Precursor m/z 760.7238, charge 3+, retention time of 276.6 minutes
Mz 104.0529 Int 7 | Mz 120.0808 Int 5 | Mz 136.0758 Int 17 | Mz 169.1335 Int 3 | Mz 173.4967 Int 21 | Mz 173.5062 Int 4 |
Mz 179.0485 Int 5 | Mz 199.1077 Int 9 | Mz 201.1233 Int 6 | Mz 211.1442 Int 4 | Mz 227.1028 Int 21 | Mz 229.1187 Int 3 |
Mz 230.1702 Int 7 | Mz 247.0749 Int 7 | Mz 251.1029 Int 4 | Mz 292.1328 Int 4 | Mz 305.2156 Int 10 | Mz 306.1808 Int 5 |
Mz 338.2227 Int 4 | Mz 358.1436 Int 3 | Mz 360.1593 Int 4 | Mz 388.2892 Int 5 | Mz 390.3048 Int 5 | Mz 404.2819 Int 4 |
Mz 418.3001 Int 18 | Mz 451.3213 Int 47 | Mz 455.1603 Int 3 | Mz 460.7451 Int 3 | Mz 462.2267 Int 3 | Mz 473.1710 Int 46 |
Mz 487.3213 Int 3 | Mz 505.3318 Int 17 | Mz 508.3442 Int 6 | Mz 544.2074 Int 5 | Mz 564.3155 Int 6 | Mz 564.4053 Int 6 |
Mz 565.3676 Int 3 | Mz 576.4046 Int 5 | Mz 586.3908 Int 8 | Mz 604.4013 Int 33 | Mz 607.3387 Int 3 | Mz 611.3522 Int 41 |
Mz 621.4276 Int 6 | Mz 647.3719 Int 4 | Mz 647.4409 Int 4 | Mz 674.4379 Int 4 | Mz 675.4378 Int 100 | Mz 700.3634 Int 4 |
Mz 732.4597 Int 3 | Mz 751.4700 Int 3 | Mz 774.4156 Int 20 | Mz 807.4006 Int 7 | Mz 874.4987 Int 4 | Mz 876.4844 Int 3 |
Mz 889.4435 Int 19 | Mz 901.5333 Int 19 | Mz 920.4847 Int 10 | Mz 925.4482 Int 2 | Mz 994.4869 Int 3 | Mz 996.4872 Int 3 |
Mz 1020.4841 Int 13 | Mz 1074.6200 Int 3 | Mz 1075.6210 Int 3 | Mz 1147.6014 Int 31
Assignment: (+304.21)-LSVAPEMDIMDYC(+57.02)K(+304.21)
Reliability: 0.99
Mass error: -0.1 ppm
Order not fixed by the main ion series: P5-E6, M7-D8
Fragment annotation: 451.32: y1, 611.35: y2, 306.18: y2(2+), 774.42: y3, 889.44: y4, 1020.48: y5, 418.30: b1, 505.33: b2, 604.40: b3, 675.44: b4, 901.53: b6, 1147.60: b8, 487.32: b2-H2O, 586.39: b3-H2O, 390.30: a1, 576.40: a3, 647.44: a4, 199.11: internal-PE-CO, 201.12: internal-DI-CO, 227.10: internal-PE, 229.12: internal-DI, 247.07: internal-MD, 358.14: internal-PEM, 360.16: internal-MDI, 473.17: internal-PEMD, 104.05: Imm-M, 136.08: Imm-Y, 305.22: tag ion

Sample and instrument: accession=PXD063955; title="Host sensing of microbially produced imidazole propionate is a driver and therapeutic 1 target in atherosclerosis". The biological source of the sample is Mus musculus. Proteolytic enzyme: trypsin. Acquired on Orbitrap Fusion with HCD.